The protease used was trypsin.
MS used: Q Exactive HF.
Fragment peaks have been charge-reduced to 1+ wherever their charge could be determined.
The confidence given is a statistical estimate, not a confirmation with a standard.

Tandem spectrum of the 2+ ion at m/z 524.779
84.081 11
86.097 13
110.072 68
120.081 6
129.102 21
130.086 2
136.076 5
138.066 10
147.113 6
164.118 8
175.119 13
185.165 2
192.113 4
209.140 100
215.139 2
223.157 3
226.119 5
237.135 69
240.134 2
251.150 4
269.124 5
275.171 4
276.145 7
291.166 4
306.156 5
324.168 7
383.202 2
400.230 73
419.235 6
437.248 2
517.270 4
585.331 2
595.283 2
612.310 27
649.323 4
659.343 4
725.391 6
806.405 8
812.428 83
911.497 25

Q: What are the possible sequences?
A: HVSLPDGPAR
Estimated confidence: 99%
Alternative assignments: none close

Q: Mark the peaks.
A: 86.097: imm. L/I, 110.072: imm. H, 175.119: y1, 209.140: a2, 226.119: internal-GPA, 237.135: b2, 306.156: b3-H2O, 324.168: b3, 383.202: y4-NH3, 400.230: y4, 419.235: b4-H2O, 437.248: b4, 595.283: y6-NH3, 612.310: y6, 649.323: b6, 725.391: y7, 812.428: y8, 911.497: y9

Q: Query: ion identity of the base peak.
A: That's a2 at m/z 209.140, in other words the first 2 residues (HV), charge 1+, minus CO.

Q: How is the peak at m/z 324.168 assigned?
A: The peak at m/z 324.168 is the ion b3, which here means the first 3 residues (HVS), charge 1+.